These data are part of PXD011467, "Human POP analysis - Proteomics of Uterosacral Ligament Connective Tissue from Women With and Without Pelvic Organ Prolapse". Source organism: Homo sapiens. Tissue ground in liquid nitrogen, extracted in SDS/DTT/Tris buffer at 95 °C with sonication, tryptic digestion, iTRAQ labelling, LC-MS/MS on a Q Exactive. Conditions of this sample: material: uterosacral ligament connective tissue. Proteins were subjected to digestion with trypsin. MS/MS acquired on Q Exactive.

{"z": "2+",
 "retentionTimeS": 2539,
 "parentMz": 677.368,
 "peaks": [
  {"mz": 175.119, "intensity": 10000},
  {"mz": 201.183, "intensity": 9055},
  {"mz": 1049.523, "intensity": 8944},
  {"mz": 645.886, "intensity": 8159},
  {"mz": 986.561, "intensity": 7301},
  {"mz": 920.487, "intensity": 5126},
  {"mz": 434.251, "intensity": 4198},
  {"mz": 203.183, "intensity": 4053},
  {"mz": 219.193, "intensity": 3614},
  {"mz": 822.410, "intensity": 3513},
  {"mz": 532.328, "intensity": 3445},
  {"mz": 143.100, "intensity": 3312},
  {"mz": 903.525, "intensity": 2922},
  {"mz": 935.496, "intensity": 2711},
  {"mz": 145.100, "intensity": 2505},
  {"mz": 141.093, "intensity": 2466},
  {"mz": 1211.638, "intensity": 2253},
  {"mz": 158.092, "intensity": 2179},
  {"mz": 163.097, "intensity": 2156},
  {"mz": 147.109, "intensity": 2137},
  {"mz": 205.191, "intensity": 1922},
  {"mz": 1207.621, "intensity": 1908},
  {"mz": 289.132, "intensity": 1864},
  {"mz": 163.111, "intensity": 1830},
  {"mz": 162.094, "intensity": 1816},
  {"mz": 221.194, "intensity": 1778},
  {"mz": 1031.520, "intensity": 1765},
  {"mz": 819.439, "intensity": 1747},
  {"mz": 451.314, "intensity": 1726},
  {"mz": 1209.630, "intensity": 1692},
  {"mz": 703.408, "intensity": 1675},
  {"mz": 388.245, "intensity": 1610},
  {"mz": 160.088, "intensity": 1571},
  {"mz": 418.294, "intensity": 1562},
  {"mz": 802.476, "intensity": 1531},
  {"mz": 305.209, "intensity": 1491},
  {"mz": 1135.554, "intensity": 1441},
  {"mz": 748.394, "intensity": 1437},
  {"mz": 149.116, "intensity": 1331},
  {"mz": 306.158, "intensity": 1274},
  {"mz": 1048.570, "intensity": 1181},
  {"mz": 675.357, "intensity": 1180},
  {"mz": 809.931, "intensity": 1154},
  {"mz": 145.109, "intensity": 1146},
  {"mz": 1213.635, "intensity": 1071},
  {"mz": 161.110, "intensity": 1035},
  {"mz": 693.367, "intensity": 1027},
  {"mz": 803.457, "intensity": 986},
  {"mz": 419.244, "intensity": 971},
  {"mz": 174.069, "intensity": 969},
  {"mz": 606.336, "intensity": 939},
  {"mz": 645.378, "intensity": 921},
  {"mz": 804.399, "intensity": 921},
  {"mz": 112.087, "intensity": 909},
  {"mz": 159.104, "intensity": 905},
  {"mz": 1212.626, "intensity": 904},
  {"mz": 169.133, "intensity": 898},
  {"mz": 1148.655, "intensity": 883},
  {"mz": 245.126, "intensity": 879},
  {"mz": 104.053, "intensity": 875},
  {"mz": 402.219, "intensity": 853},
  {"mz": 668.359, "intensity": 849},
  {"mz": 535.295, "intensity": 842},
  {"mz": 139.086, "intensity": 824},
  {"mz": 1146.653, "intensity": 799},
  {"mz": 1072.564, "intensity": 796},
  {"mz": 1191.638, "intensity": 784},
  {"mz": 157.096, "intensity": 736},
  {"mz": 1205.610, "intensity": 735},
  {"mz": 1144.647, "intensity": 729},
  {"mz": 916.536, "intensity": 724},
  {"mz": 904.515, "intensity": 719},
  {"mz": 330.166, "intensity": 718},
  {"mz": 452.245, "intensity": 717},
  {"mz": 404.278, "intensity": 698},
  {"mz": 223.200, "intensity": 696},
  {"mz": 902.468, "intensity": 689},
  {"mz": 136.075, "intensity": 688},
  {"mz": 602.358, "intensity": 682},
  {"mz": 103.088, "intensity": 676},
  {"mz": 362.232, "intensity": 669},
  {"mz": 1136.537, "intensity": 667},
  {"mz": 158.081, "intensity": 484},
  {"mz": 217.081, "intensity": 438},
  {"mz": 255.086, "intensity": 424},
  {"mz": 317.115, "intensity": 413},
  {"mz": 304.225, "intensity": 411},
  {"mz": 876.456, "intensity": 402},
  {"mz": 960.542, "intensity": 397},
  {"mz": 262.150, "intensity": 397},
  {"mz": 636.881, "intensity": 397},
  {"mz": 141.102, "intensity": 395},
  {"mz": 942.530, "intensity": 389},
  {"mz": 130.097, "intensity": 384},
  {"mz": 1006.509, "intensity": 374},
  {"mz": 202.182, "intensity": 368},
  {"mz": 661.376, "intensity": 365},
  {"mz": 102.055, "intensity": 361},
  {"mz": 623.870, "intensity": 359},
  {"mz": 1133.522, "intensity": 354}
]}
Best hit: (+304.21)-ETASELLMR, 0.99
Calculated monoisotopic mass: 1352.7277 Da
Explained intensity: 31%
Cleavages seen: 8 of 8
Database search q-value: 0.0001
Neutral mass: 1352.721 Da
Order taken from the database: none
Marked peaks: 102.055 immonium E, 104.053 immonium M, 112.087 immonium R-NH3, 158.092 y1-NH3, 175.119 y1, 289.132 y2-NH3, 305.209 tag ion, 306.158 y2, 330.166 int. SEL, 402.219 y3-NH3, 419.244 y3, 434.251 b1, 532.328 y4, 535.295 b2, 606.336 b3, 661.376 y5, 668.359 precursor-H2O 2+, 675.357 b4-H2O, 693.367 b4, 748.394 y6, 804.399 b5-H2O, 819.439 y7, 822.410 b5, 902.468 y8-H2O, 920.487 y8, 935.496 b6, 1048.570 b7
Probable co-eluting peptide: (+304.21)-M(+15.99)TVTNLLSR [z=2] - 262.150 y2, 602.358 y5, 703.408 y6, 802.476 y7, 903.525 y8